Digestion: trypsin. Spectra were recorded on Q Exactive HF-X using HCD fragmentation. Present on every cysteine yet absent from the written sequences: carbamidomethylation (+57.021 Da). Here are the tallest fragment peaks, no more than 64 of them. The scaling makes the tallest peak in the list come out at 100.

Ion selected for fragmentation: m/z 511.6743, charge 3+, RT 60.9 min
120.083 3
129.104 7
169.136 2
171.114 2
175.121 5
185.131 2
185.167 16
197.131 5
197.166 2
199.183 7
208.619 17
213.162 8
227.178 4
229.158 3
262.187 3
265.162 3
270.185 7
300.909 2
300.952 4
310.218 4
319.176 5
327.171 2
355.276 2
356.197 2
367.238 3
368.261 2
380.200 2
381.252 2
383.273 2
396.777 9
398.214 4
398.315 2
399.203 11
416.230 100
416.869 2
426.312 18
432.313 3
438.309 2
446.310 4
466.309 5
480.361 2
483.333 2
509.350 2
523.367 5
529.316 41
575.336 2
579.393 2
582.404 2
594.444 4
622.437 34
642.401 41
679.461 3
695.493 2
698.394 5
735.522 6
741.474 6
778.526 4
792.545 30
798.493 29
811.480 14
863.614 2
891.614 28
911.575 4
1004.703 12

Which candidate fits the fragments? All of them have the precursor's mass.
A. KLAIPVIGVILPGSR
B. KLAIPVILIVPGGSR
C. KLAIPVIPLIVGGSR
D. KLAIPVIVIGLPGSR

A. Matched b and y ions per candidate: 21 for A, 11 for B, 11 for C and 15 for D.

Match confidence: almost certain, 99%
Peak labels: {"175.121": "y1", "319.176": "y3", "416.230": "y4", "208.619": "y4++", "529.316": "y5", "265.162": "y5++", "642.401": "y6", "741.474": "y7", "798.493": "y8", "911.575": "y9", "426.312": "b4", "523.367": "b5", "262.187": "b5++", "622.437": "b6", "735.522": "b7", "368.261": "b7++", "792.545": "b8", "396.777": "b8++", "891.614": "b9", "446.310": "b9++", "1004.703": "b10", "399.203": "y4-NH3", "398.315": "a4", "594.444": "a6", "863.614": "a9", "169.136": "internal PV-CO", "171.114": "internal IG", "185.131": "internal LA", "185.167": "internal VI-CO", "197.131": "internal PV", "199.183": "internal IL-CO", "213.162": "internal VI", "227.178": "internal IL", "270.185": "internal VIG", "310.218": "internal IPV", "367.238": "internal PVIG", "381.252": "internal AIPV", "383.273": "internal IGVI", "466.309": "internal PVIGV", "579.393": "internal PVIGVI"}